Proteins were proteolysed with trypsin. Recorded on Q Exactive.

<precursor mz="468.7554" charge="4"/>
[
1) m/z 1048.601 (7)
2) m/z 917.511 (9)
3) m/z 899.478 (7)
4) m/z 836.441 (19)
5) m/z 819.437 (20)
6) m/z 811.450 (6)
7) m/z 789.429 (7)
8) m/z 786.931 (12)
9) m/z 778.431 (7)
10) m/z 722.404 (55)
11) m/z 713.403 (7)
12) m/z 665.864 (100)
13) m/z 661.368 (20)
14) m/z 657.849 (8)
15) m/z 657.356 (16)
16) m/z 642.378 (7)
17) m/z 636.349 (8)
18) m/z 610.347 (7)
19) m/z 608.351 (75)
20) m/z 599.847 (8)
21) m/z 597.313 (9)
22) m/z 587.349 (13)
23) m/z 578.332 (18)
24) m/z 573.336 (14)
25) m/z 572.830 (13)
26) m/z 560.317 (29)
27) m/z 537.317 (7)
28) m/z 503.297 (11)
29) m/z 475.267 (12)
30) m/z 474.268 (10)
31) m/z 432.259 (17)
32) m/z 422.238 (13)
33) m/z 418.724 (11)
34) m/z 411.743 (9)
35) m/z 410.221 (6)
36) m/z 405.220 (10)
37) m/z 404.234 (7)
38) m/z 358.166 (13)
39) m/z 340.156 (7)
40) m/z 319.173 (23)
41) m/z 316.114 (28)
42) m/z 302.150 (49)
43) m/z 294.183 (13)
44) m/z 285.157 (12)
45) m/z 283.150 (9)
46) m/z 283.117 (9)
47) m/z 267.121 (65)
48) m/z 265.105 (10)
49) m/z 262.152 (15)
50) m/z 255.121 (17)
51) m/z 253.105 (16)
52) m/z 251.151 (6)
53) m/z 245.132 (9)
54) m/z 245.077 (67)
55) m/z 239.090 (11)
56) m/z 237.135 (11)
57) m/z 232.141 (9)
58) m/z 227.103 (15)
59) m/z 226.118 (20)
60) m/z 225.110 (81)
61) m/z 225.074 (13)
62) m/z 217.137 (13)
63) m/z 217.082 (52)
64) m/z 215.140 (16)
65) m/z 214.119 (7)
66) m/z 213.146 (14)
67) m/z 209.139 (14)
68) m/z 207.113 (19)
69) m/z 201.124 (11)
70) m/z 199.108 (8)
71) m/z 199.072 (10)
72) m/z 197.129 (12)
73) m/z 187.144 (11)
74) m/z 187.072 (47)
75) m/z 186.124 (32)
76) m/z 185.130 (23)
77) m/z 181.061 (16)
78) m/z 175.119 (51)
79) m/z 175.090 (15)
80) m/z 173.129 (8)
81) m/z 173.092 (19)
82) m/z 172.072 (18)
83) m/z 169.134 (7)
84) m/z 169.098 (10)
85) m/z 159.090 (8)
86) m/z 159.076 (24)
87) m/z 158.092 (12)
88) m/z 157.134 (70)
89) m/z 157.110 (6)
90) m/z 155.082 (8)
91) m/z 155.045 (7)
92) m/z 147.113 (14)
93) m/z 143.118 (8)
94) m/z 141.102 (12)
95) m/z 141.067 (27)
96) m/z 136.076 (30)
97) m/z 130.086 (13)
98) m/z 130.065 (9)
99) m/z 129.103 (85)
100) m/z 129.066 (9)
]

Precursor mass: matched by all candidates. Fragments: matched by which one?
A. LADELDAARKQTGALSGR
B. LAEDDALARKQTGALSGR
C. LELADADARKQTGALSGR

Choice A (LADELDAARKQTGALSGR). b and y ions that find a matching peak: 16 for A, 13 for B and 12 for C.

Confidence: 99%
Interpreted peaks: 175.119 is y1, 232.141 is y2, 319.173 is y3, 432.259 is y4, 503.297 is y5, 560.317 is y6, 661.368 is y7, 789.429 is y8, 917.511 is y9, 537.317 is y10^2+, 572.830 is y11^2+, 608.351 is y12^2+, 665.864 is y13^2+, 722.404 is y14^2+, 786.931 is y15^2+, 185.130 is b2, 157.110 is y1-18, 158.092 is y1-17, 302.150 is y3-17, 599.847 is y12-17^2+, 657.356 is y13-17^2+, 713.403 is y14-18^2+, 597.313 is b11-18^2+, 157.134 is a2, 316.114 is ADE internal, 573.336 is y11^2+ isotope